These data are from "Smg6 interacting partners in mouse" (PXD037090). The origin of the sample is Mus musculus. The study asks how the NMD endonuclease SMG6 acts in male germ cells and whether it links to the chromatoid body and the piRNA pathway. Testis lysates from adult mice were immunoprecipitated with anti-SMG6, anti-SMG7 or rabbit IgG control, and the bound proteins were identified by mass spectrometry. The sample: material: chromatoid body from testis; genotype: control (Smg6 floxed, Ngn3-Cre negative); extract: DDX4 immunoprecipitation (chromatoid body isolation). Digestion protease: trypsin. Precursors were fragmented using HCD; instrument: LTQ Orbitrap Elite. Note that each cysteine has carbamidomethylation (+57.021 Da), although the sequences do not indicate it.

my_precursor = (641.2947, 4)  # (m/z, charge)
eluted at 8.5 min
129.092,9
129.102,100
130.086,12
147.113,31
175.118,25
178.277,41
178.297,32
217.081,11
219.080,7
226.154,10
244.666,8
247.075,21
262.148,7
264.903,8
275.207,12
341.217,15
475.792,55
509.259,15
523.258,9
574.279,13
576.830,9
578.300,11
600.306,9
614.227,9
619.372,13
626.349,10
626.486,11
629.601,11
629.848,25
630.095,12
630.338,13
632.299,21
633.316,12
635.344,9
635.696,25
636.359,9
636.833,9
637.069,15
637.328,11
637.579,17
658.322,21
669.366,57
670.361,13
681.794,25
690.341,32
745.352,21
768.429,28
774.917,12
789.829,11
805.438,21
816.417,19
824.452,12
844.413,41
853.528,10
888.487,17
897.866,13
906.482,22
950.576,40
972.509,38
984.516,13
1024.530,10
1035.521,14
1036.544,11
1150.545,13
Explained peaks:
147.11,y1 +K
669.37,y6
768.43,y7 +V
984.52,y9 +SE
745.35,y14++
681.79,b13++
789.83,b15++ +SE
897.87,b17++ +SE
129.10,y1-H2O
130.09,y1-NH3
Rank 1: RGSEKEEGEASSDSESEVGQSHIK
Match probability: 0.90
Other candidates: n/a
Modified residues: none; Elemental formula: C101H164N32O46; Theoretical neutral mass: 2561.1477 Da; Precursor mass error: +0.8 ppm; Cleavages seen: 6 of 23; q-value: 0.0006; Protein's organism: Mus musculus